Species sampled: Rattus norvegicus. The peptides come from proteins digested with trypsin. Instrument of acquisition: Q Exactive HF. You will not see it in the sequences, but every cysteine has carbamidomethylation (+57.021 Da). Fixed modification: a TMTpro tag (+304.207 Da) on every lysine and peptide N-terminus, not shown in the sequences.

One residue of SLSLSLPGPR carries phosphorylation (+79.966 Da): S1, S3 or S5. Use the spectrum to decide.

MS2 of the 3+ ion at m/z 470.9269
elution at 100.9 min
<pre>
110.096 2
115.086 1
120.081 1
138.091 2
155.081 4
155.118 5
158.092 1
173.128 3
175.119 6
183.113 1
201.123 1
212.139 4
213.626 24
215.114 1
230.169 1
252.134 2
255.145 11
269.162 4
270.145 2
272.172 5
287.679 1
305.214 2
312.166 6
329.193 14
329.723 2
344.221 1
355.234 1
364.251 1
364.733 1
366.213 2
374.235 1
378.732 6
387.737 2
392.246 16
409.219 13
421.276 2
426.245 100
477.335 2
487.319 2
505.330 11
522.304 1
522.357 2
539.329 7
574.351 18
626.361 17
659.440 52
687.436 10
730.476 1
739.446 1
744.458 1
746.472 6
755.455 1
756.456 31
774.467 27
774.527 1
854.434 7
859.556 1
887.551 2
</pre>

SLS[Phospho]LSLPGPR, with S3 as the site. S3 accounts for b1 at 392.246 and b2 at 505.330, which S1 cannot do. The ions y6 at 626.361 and y7 at 739.446 fit S3 and not S5.

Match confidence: secure
Assignments: {"int. PG": 155.08, "y1-NH3": 158.09, "int. LS-CO": 173.13, "y1": 175.12, "int. LS-H2O": 183.11, "int. LS": 201.12, "y4^2": 213.63, "int. PGP": 252.13, "y2-NH3": 255.15, "y2": 272.17, "intact tag": 305.21, "y3-NH3": 312.17, "y3": 329.19, "a1": 364.25, "b1": 392.25, "y4-NH3": 409.22, "y4": 426.25, "a2": 477.34, "b2-H2O": 487.32, "b2": 505.33, "y5-NH3": 522.30, "y5": 539.33, "b3-H3PO4": 574.35, "y6": 626.36, "b4-H3PO4": 687.44, "y7": 739.45, "b5-H3PO4": 774.47, "b5-H2O": 854.43, "b6-H3PO4": 887.55}